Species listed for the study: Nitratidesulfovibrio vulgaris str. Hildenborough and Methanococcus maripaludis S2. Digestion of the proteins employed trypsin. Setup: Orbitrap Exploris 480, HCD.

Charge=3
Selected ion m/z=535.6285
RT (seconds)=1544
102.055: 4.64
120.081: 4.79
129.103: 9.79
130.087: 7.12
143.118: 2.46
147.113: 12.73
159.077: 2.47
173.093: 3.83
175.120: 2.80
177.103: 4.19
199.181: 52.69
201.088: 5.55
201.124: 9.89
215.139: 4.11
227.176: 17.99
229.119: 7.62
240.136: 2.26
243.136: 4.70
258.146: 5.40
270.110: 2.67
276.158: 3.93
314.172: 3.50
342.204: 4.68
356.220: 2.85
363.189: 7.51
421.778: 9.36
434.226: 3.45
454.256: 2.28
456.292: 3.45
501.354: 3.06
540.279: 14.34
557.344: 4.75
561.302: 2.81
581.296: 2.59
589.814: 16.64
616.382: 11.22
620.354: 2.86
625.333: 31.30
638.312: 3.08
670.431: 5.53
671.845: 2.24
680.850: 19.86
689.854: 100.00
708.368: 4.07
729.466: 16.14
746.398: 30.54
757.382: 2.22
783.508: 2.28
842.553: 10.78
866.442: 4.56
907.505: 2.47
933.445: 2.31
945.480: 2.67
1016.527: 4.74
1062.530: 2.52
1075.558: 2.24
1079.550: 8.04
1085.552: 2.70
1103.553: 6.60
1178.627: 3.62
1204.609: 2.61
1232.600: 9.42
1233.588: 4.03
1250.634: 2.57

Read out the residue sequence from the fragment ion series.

Charge 3+ and m/z 535.6285 put the neutral mass of the precursor at 1603.864 Da.

y series, C-terminal end first, starting from the mass of water plus a proton (19.018):
y1 147.113: +128.095 = K
y2 276.158: +129.045 = E
y3 363.189: +87.031 = S
y4 434.226: +71.037 = A
y5 581.296: +147.070 = F
y6 638.312: +57.016 = G
y8 907.505: +269.193 = a gap, perhaps L/I + R
y10 1079.550: +172.045 = a gap, perhaps D + G
y11 1178.627: +99.077 = V
Going from the last y ion to the whole peptide (MH+): 426.24 = a gap, left open

For the b series, read from the N-terminus and start from a proton (1.007):
b2 227.176: +226.169 = possibly L/I + L/I
b3 356.220: +129.044 = E

From b 356.220, y 1178.627 and the neutral mass: 71.03 = A

Sequence with mass gaps: <226.169>EAV<172.045><269.193>GFASEK.

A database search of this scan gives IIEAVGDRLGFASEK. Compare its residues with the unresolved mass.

- II: calculated 226.168, observed 226.169
- GD: calculated 172.048, observed 172.045
- RL: calculated 269.185, observed 269.193
Its calculated mass is 1603.857 Da, and the precursor gives 1603.864.

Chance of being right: 0.99
What each peak is: 102.055 = imm(E) | 120.081 = imm(F) | 129.103 = y1-H2O | 130.087 = y1-NH3 | 147.113 = y1 | 159.077 = AS internal | 173.093 = y3-H2O(2+) | 199.181 = a2 | 201.088 = EA internal | 215.139 = IE-CO internal | 227.176 = b2 | 243.136 = IE internal | 258.146 = y2-H2O | 276.158 = y2 | 314.172 = IEA internal | 356.220 = b3 | 363.189 = y3 | 434.226 = y4 | 454.256 = y8(2+) | 540.279 = y10(2+) | 581.296 = y5 | 589.814 = y11(2+) | 625.333 = y12(2+) | 638.312 = y6 | 680.850 = y13-H2O(2+) | 689.854 = y13(2+) | 746.398 = y14(2+) | 907.505 = y8 | 1062.530 = y10-NH3 | 1079.550 = y10 | 1178.627 = y11